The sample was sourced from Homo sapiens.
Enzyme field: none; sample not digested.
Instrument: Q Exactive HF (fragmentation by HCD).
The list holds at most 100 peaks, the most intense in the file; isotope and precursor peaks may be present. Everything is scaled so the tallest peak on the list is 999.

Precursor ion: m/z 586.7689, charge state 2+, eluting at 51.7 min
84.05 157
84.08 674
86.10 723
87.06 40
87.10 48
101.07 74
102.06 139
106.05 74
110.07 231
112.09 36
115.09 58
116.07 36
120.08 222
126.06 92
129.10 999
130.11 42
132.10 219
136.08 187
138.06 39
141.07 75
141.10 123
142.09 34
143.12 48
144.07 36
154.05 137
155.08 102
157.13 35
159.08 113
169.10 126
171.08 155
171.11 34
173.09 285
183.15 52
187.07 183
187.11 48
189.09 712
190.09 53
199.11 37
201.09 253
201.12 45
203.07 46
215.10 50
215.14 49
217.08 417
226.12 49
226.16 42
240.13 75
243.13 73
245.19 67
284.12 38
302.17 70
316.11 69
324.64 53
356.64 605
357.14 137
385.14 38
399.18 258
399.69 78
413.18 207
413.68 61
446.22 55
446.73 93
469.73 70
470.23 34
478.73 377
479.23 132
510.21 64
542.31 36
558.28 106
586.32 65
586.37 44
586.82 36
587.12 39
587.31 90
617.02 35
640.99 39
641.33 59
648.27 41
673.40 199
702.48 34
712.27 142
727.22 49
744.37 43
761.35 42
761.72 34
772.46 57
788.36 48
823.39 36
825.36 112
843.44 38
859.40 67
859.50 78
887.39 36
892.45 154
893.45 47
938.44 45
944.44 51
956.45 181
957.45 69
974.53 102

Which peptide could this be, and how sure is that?
SEPAM[+15.9949]GHSDLL
ID confidence: 0.99
Alternative assignments: none close

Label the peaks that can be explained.
84.05 immonium E-H2O, 86.10 immonium L/I, 87.10 immonium L/I iso1, 102.06 immonium E, 110.07 immonium H, 132.10 y1+, 189.09 a2+, 190.09 a2+ iso1, 217.08 b2+, 245.19 y2+, 446.73 y9-CH4SO++, 469.73 y9-H2O++, 470.23 y9-H2O++ iso1, 478.73 y9++, 479.23 y9++ iso1, 510.21 int(PAM[+15.9949]GH), 641.33 y6+, 788.36 y7+, 859.40 y8+, 892.45 y9-CH4SO+, 893.45 y9-CH4SO+ iso1, 938.44 y9-H2O+, 956.45 y9+, 957.45 y9+ iso1

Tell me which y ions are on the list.
y1, y2, y6, y7, y8 and y9.

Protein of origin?
Intraflagellar transport protein 81 homolog (IFT81, Q8WYA0), residues 300 to 310.